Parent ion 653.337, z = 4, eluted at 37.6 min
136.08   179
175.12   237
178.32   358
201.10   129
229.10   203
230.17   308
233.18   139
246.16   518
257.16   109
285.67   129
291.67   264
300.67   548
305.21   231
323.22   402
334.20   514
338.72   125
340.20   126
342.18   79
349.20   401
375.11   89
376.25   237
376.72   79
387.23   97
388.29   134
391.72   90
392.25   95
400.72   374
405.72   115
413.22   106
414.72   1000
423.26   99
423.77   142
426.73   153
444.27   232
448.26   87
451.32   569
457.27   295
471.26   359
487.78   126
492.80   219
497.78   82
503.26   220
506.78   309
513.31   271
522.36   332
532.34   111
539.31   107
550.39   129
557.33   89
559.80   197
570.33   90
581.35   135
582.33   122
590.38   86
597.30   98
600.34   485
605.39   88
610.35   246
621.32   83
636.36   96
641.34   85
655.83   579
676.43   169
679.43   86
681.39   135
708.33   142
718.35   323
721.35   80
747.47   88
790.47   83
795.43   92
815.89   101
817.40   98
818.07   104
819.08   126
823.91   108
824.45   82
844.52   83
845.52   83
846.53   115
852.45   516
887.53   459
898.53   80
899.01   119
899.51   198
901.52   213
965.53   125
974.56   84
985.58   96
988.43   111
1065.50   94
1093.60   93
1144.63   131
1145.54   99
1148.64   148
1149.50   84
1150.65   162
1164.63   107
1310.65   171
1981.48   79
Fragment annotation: y1 +K(tmtpro) at 451.32, y2 +A at 522.36, b1 +(tmtpro)-A at 376.25, b2 +H at 513.31, b2²⁺ at 257.16, b3 +S at 600.34, b3²⁺ at 300.67, b4²⁺ +P at 349.20, b5²⁺ +M at 414.72, b6²⁺ +I at 471.26, b7²⁺ +A at 506.78, y3-CH4SO at 605.39, y4-CH4SO at 676.43, y5-CH4SO at 790.47, y6-CH4SO at 887.53, y7-CH4SO at 974.56, b3-H2O at 582.33, b3-H2O²⁺ at 291.67, b4-H2O²⁺ at 340.20, b5-H2O²⁺ at 405.72, b7-H2O²⁺ at 497.78, internal PMI at 342.18, internal GSDD at 375.11, internal PMIA at 413.22, intact tag at 305.21
Likeliest peptide: (tmtpro)-AHSPMIAVGSDDSSPNAM(ox)AK(tmtpro) (fairly high)
Elemental formula: C97[13C]14H182N26[15N]4O37S2 | Calculated mass: 2609.3075 Da | Intensity explained: 35% | Source protein: Nucleoporin SEH1 (SEH1L, Q96EE3) | Stretches of unproven order: V8-M18

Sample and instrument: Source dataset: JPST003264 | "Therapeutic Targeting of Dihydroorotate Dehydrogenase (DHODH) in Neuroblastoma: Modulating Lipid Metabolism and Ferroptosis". The sample analysed here came from Homo sapiens. Sample conditions: strain: SK-N-BE(2)C; material: cells; medium: DMEM with 10% fetal bovine serum; mixed conditions: Regorafenib vs DMSO vehicle, DHODH shRNA knockdown vs LacZ control; fraction: fraction 7. Enzyme: trypsin. Spectra were recorded on Orbitrap Fusion Lumos using HCD fragmentation.